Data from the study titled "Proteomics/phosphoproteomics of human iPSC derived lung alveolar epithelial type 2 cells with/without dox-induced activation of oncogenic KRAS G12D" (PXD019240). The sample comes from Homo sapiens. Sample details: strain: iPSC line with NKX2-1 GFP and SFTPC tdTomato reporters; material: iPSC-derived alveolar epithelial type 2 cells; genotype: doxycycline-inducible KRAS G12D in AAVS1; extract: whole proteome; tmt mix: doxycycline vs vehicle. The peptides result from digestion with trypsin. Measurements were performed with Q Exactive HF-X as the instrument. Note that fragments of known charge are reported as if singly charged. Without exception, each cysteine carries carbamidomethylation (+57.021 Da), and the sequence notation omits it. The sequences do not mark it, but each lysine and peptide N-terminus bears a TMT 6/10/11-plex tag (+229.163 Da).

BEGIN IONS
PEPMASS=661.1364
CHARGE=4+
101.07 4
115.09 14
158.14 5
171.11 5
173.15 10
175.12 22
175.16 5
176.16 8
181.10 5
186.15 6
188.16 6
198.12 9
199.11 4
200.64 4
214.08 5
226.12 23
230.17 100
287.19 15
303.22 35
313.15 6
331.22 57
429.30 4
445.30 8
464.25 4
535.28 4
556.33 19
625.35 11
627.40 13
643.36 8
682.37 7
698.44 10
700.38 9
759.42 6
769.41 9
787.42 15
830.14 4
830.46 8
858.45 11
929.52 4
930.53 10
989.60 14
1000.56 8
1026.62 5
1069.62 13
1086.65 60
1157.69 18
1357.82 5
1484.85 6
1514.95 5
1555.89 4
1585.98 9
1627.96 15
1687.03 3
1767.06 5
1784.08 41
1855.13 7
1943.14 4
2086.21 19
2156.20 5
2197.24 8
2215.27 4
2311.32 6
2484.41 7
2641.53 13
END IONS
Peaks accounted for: Imm-Q = 101.07, internal-PT-CO = 171.11, y_1 = 175.12, internal-PT-H2O = 181.10, internal-PQ-CO = 198.12, internal-PT = 199.11, internal-PQ = 226.12, tag ion = 230.17, a_1 = 303.22, internal-PQS = 313.15, b_1 = 331.22, internal-AK = 429.30, y_4 = 464.25, y_5 = 535.28, b_3 = 556.33, b_4-H2O = 625.35, internal-PTAK = 627.40, b_4 = 643.36, b_5-H2O = 682.37, internal-PTAKA = 698.44, b_5 = 700.38, a_6 = 759.42, b_6-H2O = 769.41, b_6 = 787.42, a_7 = 830.46, b_7 = 858.45, y_7 = 989.60, y_8-NH3 = 1069.62, y_8 = 1086.65, y_9 = 1157.69, b_11 = 1484.85, y_10 = 1514.95, b_12 = 1555.89, y_11 = 1585.98, y_12 = 1687.03, y_13-NH3 = 1767.06, y_13 = 1784.08, y_14 = 1855.13, y_17 = 2086.21, y_18-NH3 = 2197.24, y_19 = 2311.32, p = 2641.53
Peptide call: TPQSGSAPTAKAPPKATSTR
Assignment confidence: confident
Mods: only the fixed ones
Elemental formula: C106[13C]12H200N29[15N]3O35
Theoretical neutral mass: 2640.5167 Da
Error: -0.1 ppm
Share of listed intensity explained: 80%
Taxon: Homo sapiens
Measured neutral mass: 2640.516 Da
Order not fixed by the main ion series: P2-Q3, P14-K15, T17-T19